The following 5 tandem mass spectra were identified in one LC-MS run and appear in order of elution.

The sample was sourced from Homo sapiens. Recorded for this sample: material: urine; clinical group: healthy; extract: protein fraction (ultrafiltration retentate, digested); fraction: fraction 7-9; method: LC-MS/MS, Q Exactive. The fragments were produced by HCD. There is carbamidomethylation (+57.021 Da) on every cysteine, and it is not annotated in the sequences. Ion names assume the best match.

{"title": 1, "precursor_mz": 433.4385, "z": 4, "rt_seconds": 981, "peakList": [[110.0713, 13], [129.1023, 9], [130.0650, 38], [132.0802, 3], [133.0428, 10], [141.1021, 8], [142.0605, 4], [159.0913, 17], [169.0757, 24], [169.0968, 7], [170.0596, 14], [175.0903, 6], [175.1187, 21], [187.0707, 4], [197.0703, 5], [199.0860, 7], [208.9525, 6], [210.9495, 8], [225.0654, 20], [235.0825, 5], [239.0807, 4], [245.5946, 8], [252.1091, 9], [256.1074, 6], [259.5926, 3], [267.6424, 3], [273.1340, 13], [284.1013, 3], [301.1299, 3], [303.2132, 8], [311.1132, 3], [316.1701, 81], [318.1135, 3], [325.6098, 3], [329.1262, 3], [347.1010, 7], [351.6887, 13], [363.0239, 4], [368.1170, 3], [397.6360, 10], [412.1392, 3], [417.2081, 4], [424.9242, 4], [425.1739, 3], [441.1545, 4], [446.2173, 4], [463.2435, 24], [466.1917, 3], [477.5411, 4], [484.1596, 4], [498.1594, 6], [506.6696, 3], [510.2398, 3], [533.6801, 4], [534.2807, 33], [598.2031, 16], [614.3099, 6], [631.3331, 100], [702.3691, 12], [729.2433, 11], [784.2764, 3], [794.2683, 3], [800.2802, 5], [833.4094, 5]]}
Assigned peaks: 175.1187 = y1, 303.2132 = y2, 463.2435 = y3, 534.2807 = y4, 267.6424 = y4(2+), 631.3331 = y5, 316.1701 = y5(2+), 702.3691 = y6, 351.6887 = y6(2+), 833.4094 = y7, 417.2081 = y7(2+), 510.2398 = y9(2+), 477.5411 = y12(3+), 301.1299 = b2, 446.2173 = y3-NH3, 614.3099 = y5-NH3, 284.1013 = b2-NH3, 441.1545 = b7-NH3(2+), 506.6696 = b8-NH3(2+), 273.1340 = a2, 141.1021 = internal AP-CO, 169.0968 = internal AP, 187.0707 = internal GE, 252.1091 = internal NH, 318.1135 = internal GEM, 329.1262 = internal PAC, 347.1010 = internal CGE, 412.1392 = internal NHC, 484.1596 = internal HCGE, 110.0713 = immonium H, 133.0428 = immonium C(cam), 159.0913 = immonium W
Putative peptide: NWNHCGEMAPACKR [99%]
Modified residues: only the fixed ones
Precursor mass error: +0.8 ppm
Share of listed intensity explained: 63%
Order taken from the database: N1-W2, N3-C5, G6-E7

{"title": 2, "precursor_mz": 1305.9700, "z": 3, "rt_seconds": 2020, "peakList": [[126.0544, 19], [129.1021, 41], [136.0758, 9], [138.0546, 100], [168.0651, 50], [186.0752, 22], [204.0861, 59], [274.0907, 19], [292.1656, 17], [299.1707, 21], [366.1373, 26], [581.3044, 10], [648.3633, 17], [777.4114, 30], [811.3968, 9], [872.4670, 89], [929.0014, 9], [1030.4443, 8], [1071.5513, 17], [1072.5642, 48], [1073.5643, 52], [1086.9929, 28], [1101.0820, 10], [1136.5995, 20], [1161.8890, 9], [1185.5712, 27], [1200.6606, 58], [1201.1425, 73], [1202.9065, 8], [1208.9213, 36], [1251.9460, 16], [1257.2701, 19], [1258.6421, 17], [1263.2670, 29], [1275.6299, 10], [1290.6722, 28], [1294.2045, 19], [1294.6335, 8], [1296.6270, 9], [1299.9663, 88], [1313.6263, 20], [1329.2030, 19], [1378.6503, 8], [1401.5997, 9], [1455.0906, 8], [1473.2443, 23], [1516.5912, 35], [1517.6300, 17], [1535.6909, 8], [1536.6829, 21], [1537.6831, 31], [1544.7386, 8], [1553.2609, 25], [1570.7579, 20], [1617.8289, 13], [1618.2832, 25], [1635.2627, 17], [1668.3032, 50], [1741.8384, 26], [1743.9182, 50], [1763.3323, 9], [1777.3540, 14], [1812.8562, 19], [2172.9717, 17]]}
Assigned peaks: 648.3633 = y7, 777.4114 = y8, 1290.6722 = y12, 1743.9182 = y16, 872.4670 = y16(2+), 929.0014 = y17(2+), 1101.0820 = y20(2+), 1136.5995 = y21(2+), 1200.6606 = y22(2+), 1329.2030 = y25(2+), 1473.2443 = y27(2+), 1553.2609 = y28(2+), 1668.3032 = y30(2+), 1741.8384 = y31(2+), 1777.3540 = y32(2+), 1812.8562 = y33(2+), 1208.9213 = y33(3+), 292.1656 = b2, 581.3044 = b5, 811.3968 = b7, 1401.5997 = b12, 1516.5912 = b13, 1030.4443 = b18(2+), 2172.9717 = b19, 1086.9929 = b19(2+), 1313.6263 = b23(2+), 129.1021 = y1-H2O, 1544.7386 = y28-NH3(2+), 1299.9663 = prec-H2O(3+), 136.0758 = immonium Y
Putative peptide: YKAAFTECCQAADKAACLLPKLDELRDEGKASSAK [90%]
Modified residues: only the fixed ones
Precursor mass error: -2.1 ppm
Share of listed intensity explained: 49%
Order taken from the database: Y1-K2, T6-E7, C9-Q10, A16-L18, P20-D23, E24-D27, G29-K35

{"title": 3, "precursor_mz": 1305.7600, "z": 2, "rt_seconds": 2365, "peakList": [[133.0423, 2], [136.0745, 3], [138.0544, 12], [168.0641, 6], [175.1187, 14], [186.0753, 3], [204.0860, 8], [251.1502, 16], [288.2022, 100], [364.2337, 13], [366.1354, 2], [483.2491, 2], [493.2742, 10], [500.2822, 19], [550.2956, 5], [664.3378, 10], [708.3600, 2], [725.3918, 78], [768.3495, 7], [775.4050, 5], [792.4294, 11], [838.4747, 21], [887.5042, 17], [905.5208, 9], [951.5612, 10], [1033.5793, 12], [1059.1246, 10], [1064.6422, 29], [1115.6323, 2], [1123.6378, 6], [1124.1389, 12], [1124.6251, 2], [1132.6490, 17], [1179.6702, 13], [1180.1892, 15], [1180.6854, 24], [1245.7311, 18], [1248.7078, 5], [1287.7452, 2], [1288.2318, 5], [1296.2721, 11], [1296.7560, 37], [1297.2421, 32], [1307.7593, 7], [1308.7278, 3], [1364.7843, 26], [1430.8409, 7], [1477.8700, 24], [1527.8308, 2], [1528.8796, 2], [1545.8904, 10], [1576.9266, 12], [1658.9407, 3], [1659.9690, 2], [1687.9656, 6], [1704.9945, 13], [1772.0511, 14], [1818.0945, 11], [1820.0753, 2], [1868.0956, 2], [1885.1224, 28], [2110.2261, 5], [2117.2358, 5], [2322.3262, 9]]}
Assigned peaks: 175.1187 = y1, 288.2022 = y2, 500.2822 = y4, 725.3918 = y6, 838.4747 = y7, 951.5612 = y8, 1064.6422 = y9, 1179.6702 = y10, 1307.7593 = y11, 1364.7843 = y12, 1477.8700 = y13, 1576.9266 = y14, 1704.9945 = y15, 1818.0945 = y16, 2117.2358 = y19, 1059.1246 = y19(2+), 1123.6378 = y20(2+), 1180.1892 = y21(2+), 1248.7078 = y22(2+), 251.1502 = b2, 364.2337 = b3, 493.2742 = b4, 550.2956 = b5, 664.3378 = b6, 792.4294 = b7, 905.5208 = b8, 1033.5793 = b9, 1132.6490 = b10, 1245.7311 = b11, 1430.8409 = b13, 1545.8904 = b14, 1658.9407 = b15, 1772.0511 = b16, 1885.1224 = b17, 2110.2261 = b19, 2322.3262 = b21, 483.2491 = y4-NH3, 708.3600 = y6-NH3, 1687.9656 = y15-NH3, 775.4050 = b7-NH3, 887.5042 = b8-H2O, 1115.6323 = b10-NH3, 1868.0956 = b17-NH3, 1296.2721 = prec-H2O(2+), 1296.7560 = prec-NH3(2+), 1124.1389 = y20(2+) iso1, 1180.6854 = y21(2+) iso1
Putative peptide: LHLEGNKLQVLGKDLLLPQPDLR isolated at M+1 [90%]
Modified residues: none
Share of listed intensity explained: 88%
Order taken from the database: P18-Q19, P20-D21

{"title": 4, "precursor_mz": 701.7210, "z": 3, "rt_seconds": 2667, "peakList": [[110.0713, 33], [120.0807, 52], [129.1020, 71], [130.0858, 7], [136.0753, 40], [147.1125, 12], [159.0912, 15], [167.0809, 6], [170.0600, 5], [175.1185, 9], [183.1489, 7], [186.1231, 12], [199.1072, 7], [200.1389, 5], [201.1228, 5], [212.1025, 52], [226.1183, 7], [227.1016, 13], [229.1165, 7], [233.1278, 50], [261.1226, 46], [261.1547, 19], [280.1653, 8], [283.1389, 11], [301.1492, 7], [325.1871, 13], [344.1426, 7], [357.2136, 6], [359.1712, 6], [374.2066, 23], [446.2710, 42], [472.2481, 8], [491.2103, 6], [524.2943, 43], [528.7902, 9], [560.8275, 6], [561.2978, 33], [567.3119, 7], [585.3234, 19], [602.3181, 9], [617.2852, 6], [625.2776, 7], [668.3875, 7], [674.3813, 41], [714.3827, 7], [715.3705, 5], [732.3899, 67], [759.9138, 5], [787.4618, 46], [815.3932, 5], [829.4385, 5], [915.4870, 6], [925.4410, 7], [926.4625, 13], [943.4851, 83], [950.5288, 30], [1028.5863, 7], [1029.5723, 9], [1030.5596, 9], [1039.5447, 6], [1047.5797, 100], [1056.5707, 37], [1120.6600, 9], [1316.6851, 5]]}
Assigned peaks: 147.1125 = y1, 261.1547 = y2, 446.2710 = y4, 561.2978 = y5, 674.3813 = y6, 787.4618 = y7, 950.5288 = y8, 1047.5797 = y9, 524.2943 = y9(2+), 759.9138 = y13(2+), 357.2136 = b3, 585.3234 = b5, 732.3899 = b6, 829.4385 = b7, 943.4851 = b8, 472.2481 = b8(2+), 1056.5707 = b9, 528.7902 = b9(2+), 1316.6851 = b11, 129.1020 = y1-H2O, 130.0858 = y1-NH3, 1029.5723 = y9-H2O, 1030.5596 = y9-NH3, 567.3119 = b5-H2O, 714.3827 = b6-H2O, 715.3705 = b6-NH3, 926.4625 = b8-NH3, 1039.5447 = b9-NH3, 915.4870 = a8, 186.1231 = internal GK, 201.1228 = internal LD-CO, 212.1025 = internal PN, 229.1165 = internal LD, 233.1278 = internal PY-CO, 261.1226 = internal PY, 301.1492 = internal DGK, 325.1871 = internal PNL, 344.1426 = internal DLD, 359.1712 = internal FPN, 374.2066 = internal LPY, 491.2103 = internal DLDF, 602.3181 = internal PYLLD, 120.0807 = immonium F, 136.0753 = immonium Y
Putative peptide: KLDLDFPNLPYLLDGKNK [99%]
Modified residues: none
Precursor mass error: -0.0 ppm
Share of listed intensity explained: 86%
Order taken from the database: K1-D3, L4-D5, G15-K16

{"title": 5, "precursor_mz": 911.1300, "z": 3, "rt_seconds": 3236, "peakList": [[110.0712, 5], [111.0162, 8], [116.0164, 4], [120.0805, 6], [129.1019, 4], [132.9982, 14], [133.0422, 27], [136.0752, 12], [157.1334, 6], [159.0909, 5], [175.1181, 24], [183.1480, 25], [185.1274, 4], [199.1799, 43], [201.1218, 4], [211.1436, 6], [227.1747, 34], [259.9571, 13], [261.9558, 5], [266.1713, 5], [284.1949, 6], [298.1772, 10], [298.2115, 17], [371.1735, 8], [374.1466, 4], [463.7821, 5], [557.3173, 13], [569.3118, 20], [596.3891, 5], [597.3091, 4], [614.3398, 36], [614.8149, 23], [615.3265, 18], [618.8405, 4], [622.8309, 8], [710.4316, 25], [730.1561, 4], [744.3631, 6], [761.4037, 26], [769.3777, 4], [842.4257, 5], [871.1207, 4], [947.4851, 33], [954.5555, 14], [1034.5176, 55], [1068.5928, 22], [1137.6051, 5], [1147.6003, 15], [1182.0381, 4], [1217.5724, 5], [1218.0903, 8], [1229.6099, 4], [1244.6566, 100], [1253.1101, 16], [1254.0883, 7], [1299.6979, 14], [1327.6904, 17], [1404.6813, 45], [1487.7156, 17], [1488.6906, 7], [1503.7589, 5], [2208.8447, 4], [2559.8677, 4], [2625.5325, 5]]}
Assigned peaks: 175.1181 = y1, 557.3173 = y4, 614.3398 = y5, 761.4037 = y6, 947.4851 = y7, 1034.5176 = y8, 1147.6003 = y9, 1244.6566 = y10, 622.8309 = y10(2+), 1404.6813 = y11, 1503.7589 = y12, 1253.1101 = y21(2+), 227.1747 = b2, 298.2115 = b3, 596.3891 = b6, 710.4316 = b7, 954.5555 = b9, 1068.5928 = b10, 614.8149 = b11(2+), 1327.6904 = b12, 1487.7156 = b13, 744.3631 = b13(2+), 1229.6099 = b21(2+), 597.3091 = y5-NH3, 199.1799 = a2, 1299.6979 = a12, 157.1334 = internal LA-CO, 183.1480 = internal PL-CO, 185.1274 = internal LA, 201.1218 = internal LS, 211.1436 = internal PL, 298.1772 = internal PLS, 371.1735 = internal CPL, 374.1466 = internal NCV, 120.0805 = immonium F, 133.0422 = immonium C(cam), 159.0909 = immonium W
Putative peptide: LLAAARNPFNCVCPLSWFGPWVR [99%]
Modified residues: only the fixed ones
Precursor mass error: +0.2 ppm
Share of listed intensity explained: 79%
Order taken from the database: A4-R6, P8-F9, P20-W21